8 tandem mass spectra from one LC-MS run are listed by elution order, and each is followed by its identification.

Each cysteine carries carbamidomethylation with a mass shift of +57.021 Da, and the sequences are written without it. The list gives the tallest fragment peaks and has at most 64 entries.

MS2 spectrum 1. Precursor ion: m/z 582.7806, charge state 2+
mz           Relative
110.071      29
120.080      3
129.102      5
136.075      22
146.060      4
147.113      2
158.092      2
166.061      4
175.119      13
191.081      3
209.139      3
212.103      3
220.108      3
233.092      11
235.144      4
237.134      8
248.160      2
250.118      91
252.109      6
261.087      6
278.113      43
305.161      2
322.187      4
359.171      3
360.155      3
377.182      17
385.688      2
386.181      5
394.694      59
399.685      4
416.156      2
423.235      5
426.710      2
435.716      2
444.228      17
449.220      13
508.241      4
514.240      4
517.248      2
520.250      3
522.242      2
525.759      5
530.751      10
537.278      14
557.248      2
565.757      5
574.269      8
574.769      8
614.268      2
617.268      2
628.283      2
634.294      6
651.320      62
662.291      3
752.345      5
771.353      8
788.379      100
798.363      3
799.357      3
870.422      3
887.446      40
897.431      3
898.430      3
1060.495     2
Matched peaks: 175.119 y1, 322.187 y2, 423.235 y3, 537.278 y4, 651.320 y5, 788.379 y6, 394.694 y6^2, 887.446 y7, 444.228 y7^2, 525.759 y8^2, 278.113 b2, 377.182 b3, 514.240 b4, 628.283 b5, 158.092 y1-NH3, 305.161 y2-NH3, 520.250 y4-NH3, 634.294 y5-NH3, 771.353 y6-NH3, 385.688 y6-H2O^2, 386.181 y6-NH3^2, 870.422 y7-NH3, 435.716 y7-NH3^2, 517.248 y8-NH3^2, 261.087 b2-NH3, 359.171 b3-H2O, 360.155 b3-NH3, 250.118 a2, 574.269 parent-NH3^2, 209.139 internal VH-CO, 237.134 internal VH, 252.109 internal HN, 110.071 imm H, 120.080 imm F, 136.075 imm Y, 574.769 parent-NH3^2 M+1
Call: NYVHNNTFR (99%)

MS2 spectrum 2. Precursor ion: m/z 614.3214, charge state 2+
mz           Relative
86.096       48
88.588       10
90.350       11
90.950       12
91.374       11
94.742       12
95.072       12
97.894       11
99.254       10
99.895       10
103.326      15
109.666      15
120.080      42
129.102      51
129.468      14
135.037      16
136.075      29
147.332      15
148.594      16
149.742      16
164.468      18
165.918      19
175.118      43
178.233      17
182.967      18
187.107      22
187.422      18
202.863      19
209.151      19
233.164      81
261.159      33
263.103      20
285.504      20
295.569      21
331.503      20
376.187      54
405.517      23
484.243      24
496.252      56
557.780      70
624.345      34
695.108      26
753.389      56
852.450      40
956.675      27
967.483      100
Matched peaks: 175.118 y1, 496.252 y4, 624.345 y5, 753.389 y6, 852.450 y7, 967.483 y8, 484.243 y8^2, 557.780 y9^2, 261.159 b2, 376.187 b3, 233.164 a2, 263.103 internal FD, 86.096 imm L/I, 120.080 imm F, 136.075 imm Y
Call: LFDVEKGTYR (99%)

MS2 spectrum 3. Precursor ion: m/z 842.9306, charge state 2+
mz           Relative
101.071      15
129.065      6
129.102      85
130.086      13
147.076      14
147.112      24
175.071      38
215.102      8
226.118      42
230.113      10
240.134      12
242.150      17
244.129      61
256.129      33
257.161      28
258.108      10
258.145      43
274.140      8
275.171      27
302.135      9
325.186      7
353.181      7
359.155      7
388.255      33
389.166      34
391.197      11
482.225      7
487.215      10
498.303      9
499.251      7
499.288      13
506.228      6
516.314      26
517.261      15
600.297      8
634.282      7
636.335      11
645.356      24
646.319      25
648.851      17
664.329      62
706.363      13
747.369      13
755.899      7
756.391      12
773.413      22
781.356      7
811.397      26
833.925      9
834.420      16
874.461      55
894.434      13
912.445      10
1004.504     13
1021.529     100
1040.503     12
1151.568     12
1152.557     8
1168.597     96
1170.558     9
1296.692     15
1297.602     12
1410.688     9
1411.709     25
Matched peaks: 147.112 y1, 275.171 y2, 388.255 y3, 516.314 y4, 645.356 y5, 773.413 y6, 874.461 y7, 1021.529 y8, 1168.597 y9, 1296.692 y10, 648.851 y10^2, 1411.709 y11, 706.363 y11^2, 755.899 y12^2, 175.071 b2, 274.140 b3, 389.166 b4, 517.261 b5, 664.329 b6, 811.397 b7, 912.445 b8, 1040.503 b9, 1297.602 b11, 1410.688 b12, 129.102 y1-H2O, 130.086 y1-NH3, 257.161 y2-H2O, 258.145 y2-NH3, 498.303 y4-H2O, 499.288 y4-NH3, 756.391 y6-NH3, 1004.504 y8-NH3, 1151.568 y9-NH3, 256.129 b3-H2O, 499.251 b5-H2O, 646.319 b6-H2O, 894.434 b8-H2O, 147.076 a2, 636.335 a6, 833.925 parent-H2O^2, 834.420 parent-NH3^2, 215.102 internal VD, 230.113 internal TQ, 242.150 internal QL, 244.129 internal DK, 258.108 internal QE, 302.135 internal SVD, 359.155 internal TQE, 391.197 internal DKF, 487.215 internal TQEQ, 506.228 internal FTQE, 101.071 imm Q
Call: SSVDKFFTQEQLQK (99%)

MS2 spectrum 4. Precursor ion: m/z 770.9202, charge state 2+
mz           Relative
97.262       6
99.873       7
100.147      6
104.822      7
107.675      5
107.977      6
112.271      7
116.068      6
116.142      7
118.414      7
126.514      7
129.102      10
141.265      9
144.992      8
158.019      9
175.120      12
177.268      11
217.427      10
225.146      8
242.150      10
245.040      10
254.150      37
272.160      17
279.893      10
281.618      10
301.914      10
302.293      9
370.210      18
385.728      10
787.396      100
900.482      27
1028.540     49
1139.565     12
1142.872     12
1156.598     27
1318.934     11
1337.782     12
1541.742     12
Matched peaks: 175.120 y1, 787.396 y7, 900.482 y8, 1028.540 y9, 1156.598 y10, 272.160 b3, 1139.565 y10-NH3, 254.150 b3-H2O, 242.150 internal LQ, 370.210 internal LQQ
Call: ATVLQQLPAESIDR (90%)

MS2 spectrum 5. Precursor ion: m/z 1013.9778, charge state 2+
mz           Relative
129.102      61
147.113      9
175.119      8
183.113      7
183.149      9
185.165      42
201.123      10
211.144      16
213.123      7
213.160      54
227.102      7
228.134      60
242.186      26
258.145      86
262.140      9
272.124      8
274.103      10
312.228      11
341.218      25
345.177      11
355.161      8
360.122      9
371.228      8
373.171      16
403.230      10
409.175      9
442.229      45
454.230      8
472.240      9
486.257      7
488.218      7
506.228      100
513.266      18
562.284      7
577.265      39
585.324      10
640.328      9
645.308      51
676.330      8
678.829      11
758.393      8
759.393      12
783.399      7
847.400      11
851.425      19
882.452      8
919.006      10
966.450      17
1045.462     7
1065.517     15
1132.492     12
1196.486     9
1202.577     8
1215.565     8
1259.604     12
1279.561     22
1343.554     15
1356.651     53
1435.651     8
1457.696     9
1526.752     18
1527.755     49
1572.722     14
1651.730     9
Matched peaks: 147.113 y1, 262.140 y2, 409.175 y3, 506.228 y4, 577.265 y5, 676.330 y6, 847.400 y8, 1196.486 y11, 1343.554 y12, 213.160 b2, 312.228 b3, 585.324 b6, 129.102 y1-H2O, 345.177 y3-CH4SO, 442.229 y4-CH4SO, 488.218 y4-H2O, 513.266 y5-CH4SO, 783.399 y8-CH4SO, 1045.462 y10-CH4SO, 1132.492 y11-CH4SO, 1279.561 y12-CH4SO, 1435.651 y14-CH4SO, 1651.730 y16-CH4SO, 185.165 a2, 272.124 internal DGV, 274.103 internal TDG, 360.122 internal PM(ox)D, 373.171 internal VTDG
Call: IVVTDGVFSM(ox)DGNVAPM(ox)DK (99%)
Further peaks fit a co-eluting peptide: INLIDTPGHVDFTAEVER, 2+, precursor 1013.51. Ions: 175.119 y1, 228.134 b2, 341.218 b3, 403.230 y3, 851.425 y7, 966.450 y8, 1065.517 y9, 1202.577 y10, 1259.604 y11, 1356.651 y12, 1457.696 y13, 1572.722 y14

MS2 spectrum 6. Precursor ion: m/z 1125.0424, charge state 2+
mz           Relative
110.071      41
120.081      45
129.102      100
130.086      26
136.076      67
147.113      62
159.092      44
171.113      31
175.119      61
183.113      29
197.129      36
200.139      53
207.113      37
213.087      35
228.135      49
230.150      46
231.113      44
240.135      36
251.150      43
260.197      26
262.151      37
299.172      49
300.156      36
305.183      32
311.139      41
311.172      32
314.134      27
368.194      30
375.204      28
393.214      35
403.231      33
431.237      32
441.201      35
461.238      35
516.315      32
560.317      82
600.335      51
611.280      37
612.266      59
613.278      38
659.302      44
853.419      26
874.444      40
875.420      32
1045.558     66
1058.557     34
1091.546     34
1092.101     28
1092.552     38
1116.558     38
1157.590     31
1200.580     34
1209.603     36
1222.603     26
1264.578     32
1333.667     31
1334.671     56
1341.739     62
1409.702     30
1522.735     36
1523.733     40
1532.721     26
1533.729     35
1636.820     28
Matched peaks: 147.113 y1, 461.238 y4, 1264.578 y11, 230.150 b2, 393.214 b3, 129.102 y1-H2O, 130.086 y1-NH3, 659.302 y6-CH4SO, 1200.580 y11-CH4SO, 1532.721 y14-CH4SO, 375.204 b3-H2O, 120.081 imm F, 136.076 imm Y, 1533.729 y14-CH4SO M+1
Call: TKYFINAFGEELIM(ox)DNAEK (90%)

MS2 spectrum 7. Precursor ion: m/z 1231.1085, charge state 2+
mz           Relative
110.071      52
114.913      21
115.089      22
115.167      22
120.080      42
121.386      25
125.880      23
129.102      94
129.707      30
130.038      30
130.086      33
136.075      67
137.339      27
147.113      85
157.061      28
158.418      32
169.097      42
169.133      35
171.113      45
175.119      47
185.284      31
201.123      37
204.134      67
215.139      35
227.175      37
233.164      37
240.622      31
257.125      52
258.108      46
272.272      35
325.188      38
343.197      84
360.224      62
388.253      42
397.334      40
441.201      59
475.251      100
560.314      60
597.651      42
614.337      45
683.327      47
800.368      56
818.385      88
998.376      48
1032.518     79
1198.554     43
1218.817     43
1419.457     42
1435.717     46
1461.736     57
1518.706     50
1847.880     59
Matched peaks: 147.113 y1, 204.134 y2, 360.224 y4, 475.251 y5, 818.385 y8, 1032.518 y10, 1461.736 y15, 1847.880 y18, 227.175 b2, 614.337 b5, 129.102 y1-H2O, 130.086 y1-NH3, 343.197 y4-NH3, 800.368 y8-H2O
Call: IIQQMQEESGATITIDEVDGVGK (90%)

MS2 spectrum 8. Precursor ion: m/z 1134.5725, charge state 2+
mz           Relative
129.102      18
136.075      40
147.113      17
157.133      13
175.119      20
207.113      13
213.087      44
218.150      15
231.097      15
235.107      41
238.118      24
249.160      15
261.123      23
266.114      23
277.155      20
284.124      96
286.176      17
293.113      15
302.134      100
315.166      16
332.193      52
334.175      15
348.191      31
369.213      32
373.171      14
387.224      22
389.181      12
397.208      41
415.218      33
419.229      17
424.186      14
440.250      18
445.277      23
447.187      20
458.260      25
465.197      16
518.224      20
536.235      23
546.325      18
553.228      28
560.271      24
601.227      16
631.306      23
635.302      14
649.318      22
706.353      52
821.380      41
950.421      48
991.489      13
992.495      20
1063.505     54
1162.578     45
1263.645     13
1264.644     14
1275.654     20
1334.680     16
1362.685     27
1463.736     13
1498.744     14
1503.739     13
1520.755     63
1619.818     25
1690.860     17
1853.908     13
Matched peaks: 147.113 y1, 218.150 y2, 332.193 y3, 445.277 y4, 546.325 y5, 706.353 y6, 821.380 y7, 950.421 y8, 1063.505 y9, 1162.578 y10, 1275.654 y11, 1362.685 y12, 1463.736 y13, 1520.755 y14, 1619.818 y15, 1690.860 y16, 1853.908 y17, 231.097 b2, 302.134 b3, 415.218 b4, 649.318 b6, 129.102 y1-H2O, 315.166 y3-NH3, 1503.739 y14-NH3, 213.087 b2-H2O, 284.124 b3-H2O, 397.208 b4-H2O, 560.271 b5-H2O, 631.306 b6-H2O, 387.224 a4, 207.113 internal YA-CO, 235.107 internal YA, 249.160 internal IY-CO, 277.155 internal IY, 286.176 internal TAI, 334.175 internal YAV, 348.191 internal AIY, 419.229 internal AIYA, 136.075 imm Y
Call: ETAIYAVGTSLVIEDCTINAK (99%)

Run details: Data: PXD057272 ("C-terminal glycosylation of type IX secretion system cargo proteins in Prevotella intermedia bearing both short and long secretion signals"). The specimen is from Prevotella intermedia ATCC 25611 = DSM 20706. Enzyme used for proteolysis: trypsin. Instrument of acquisition: Orbitrap Fusion Lumos.